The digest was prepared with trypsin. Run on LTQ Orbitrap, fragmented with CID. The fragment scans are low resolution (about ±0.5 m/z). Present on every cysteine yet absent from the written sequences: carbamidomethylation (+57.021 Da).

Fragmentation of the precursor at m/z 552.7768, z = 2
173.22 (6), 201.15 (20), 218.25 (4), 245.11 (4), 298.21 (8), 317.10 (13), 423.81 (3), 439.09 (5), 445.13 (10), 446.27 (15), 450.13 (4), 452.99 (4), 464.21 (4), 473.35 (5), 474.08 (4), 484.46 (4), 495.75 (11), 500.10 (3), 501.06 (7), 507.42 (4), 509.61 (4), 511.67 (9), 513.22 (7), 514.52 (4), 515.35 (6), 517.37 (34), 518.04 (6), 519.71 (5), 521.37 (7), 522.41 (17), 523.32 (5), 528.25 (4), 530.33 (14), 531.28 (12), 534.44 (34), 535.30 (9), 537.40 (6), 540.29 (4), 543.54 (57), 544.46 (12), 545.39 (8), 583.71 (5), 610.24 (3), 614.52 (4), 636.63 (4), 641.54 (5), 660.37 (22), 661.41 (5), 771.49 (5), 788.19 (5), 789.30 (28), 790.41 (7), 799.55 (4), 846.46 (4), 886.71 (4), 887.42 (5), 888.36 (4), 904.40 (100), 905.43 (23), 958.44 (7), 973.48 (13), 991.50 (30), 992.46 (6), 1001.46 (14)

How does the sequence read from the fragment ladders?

A precursor at m/z 552.7768 with charge 2+ means a neutral mass of 1103.539 Da.

The y series is read from the C-terminus and starts from water plus a proton (19.018):
y2 218.25: +199.23 = a gap that may be A + K/Q (this step gives no order)
y3 317.10: +98.85 = V
y4 446.27: +129.17 = E
y6 660.37: +214.10 = a gap that may be D + V, or L/I + T (this step gives no order)
y7 789.30: +128.93 = E
y8 904.40: +115.10 = D
y9 991.50: +87.10 = S
Gap between the last y ion and the whole peptide (MH+): 113.05 = L/I

The b series goes from the N-terminus, and its starting value is a proton (1.007):
b2 201.15: +200.14 = a gap that may be A + E, or L/I + S, or T + V (this step gives no order)
b4 445.13: +243.98 = a gap that may be D + E, or F + P, or L/I + M, or M(+15.99) + P (this step gives no order)
b(n) 958.44: +513.31 = residues not identified by this step
(MH+ - H2O) less the final b ion: 128.10 = K/Q

From b 958.44, y 218.25 and the neutral mass: 71.14 = A

Putting the steps together: LSDE(214.10 Da)EVA(K/Q). This is not a full sequence. Read L as L or I.

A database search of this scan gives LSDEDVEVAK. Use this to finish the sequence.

214.10 Da is DV, whose residues add up to 214.095.
The peptide's calculated mass is 1103.535 Da.

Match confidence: confident, 99%
Fragment ions:
ion	m/z
a2	173.22
b2	201.15
y2	218.25
b3-H2O	298.21
y3	317.10
b4	445.13
y4	446.27
y5-NH3	528.25
prec-H2O²⁺	543.54
y6	660.37
y6+i	661.41
y7-H2O	771.49
y7	789.30
y7+i	790.41
y8	904.40
y8+i	905.43
b9	958.44
y9-H2O	973.48
y9	991.50
y9+i	992.46